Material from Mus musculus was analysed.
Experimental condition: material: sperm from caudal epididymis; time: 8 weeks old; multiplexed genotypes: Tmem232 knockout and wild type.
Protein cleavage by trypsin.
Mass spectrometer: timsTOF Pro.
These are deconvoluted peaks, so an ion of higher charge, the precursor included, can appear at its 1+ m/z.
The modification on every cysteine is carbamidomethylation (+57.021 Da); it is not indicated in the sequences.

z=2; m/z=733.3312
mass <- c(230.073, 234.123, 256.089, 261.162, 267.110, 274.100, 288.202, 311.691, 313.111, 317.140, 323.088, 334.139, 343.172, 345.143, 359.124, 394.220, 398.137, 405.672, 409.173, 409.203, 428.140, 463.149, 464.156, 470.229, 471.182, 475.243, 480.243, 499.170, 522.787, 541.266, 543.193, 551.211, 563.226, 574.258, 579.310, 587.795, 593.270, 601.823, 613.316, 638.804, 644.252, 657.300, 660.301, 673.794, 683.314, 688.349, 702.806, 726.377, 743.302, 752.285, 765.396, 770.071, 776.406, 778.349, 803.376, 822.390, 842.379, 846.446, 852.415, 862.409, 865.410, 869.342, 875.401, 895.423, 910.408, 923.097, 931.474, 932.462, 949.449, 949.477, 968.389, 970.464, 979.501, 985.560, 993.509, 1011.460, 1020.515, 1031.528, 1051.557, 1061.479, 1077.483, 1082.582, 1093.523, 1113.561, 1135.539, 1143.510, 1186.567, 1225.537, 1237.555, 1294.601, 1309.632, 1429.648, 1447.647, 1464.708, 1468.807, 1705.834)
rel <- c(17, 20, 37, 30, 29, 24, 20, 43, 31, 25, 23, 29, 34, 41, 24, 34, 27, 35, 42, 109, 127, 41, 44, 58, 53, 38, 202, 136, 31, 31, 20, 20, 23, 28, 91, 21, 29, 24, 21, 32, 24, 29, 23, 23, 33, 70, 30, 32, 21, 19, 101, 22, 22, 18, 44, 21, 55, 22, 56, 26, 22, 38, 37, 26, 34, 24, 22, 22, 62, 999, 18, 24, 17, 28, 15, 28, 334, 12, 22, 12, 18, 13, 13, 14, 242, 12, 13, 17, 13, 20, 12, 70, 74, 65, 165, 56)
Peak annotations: b3 230.073, int. DGT 274.100, b4-18 313.111, int. AFD 334.139, y3 409.203, b5-18 428.140, y8^2 475.243, y4 480.243, b6-18 499.170, y5 579.310, y12-17^2 638.804, y6 765.396, y7 852.415, b9-18 869.342, y8-18 931.474, y8-17 932.462, y8 949.477, y9 1020.515, y10 1135.539
Rank 1: GDGTDAPSWVAFDK
Conf.: 99%
Alternatives: -
Formula: C65H92N16O23
Error: -2.9 ppm
Explained intensity: 52%
Bond coverage: 9 of 13
Residues the ladder does not order: G1-G3, F12-K14